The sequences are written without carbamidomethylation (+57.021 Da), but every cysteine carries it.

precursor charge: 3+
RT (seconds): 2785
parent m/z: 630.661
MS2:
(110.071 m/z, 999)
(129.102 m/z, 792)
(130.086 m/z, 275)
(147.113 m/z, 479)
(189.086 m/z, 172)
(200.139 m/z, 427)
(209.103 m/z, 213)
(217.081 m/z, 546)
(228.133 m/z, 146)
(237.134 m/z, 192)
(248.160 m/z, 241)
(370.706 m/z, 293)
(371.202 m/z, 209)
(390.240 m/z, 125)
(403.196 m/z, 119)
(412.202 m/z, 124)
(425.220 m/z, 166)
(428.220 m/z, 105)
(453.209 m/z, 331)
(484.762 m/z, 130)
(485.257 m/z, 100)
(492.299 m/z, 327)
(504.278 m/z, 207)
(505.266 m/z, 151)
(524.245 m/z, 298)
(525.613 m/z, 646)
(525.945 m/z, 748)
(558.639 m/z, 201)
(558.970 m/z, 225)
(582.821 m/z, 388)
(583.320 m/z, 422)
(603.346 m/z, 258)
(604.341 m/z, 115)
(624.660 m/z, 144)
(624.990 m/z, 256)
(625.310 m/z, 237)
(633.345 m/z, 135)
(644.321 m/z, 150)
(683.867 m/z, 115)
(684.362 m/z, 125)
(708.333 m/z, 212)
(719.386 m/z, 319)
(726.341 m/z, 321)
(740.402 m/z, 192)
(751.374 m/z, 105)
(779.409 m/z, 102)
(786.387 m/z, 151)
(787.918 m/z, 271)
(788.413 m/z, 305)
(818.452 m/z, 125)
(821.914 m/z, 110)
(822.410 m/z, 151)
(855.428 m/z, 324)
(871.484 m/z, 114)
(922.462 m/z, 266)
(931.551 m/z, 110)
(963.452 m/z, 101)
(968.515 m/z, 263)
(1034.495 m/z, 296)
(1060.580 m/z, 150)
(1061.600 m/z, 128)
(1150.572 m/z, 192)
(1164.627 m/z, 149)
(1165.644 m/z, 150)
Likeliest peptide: SEVHATTPVLDHVNAATK
Reliability: confident
Other possibilities: -
Mods: none
Formula: C81H132N24O28
Theoretical neutral mass: 1888.9643 Da
Intensity explained: 79%
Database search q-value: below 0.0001
Measured neutral mass: 1888.961 Da
Residues the ladder does not order: S1-E2, N14-A15
Peak labels: 147.113 = y1, 248.160 = y2, 504.278 = y5, 603.346 = y6, 740.402 = y7, 370.706 = y7(2+), 855.428 = y8, 428.220 = y8(2+), 968.515 = y9, 484.762 = y9(2+), 1164.627 = y11, 582.821 = y11(2+), 633.345 = y12(2+), 683.867 = y13(2+), 719.386 = y14(2+), 787.918 = y15(2+), 525.613 = y15(3+), 558.639 = y16(3+), 217.081 = b2, 453.209 = b4, 524.245 = b5, 726.341 = b7, 412.202 = b8(2+), 922.462 = b9, 1150.572 = b11, 644.321 = b12(2+), 786.387 = b15(2+), 821.914 = b16(2+), 129.102 = y1-18, 130.086 = y1-17, 779.409 = y15-17(2+), 708.333 = b7-18, 403.196 = b8-18(2+), 189.086 = a2, 624.660 = parent-18(3+), 624.990 = parent-17(3+), 209.103 = int(HA), 237.134 = int(VH), 110.071 = imm H, 525.945 = y15(3+) M+1, 558.970 = y16(3+) M+1, 583.320 = y11(2+) M+1, 684.362 = y13(2+) M+1, 788.413 = y15(2+) M+1, 822.410 = b16(2+) M+1

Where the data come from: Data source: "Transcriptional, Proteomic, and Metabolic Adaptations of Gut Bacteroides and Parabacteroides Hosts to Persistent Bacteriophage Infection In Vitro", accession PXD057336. Proteins were digested with trypsin. The instrument in this experiment was Orbitrap Exploris 480; ions were fragmented by HCD.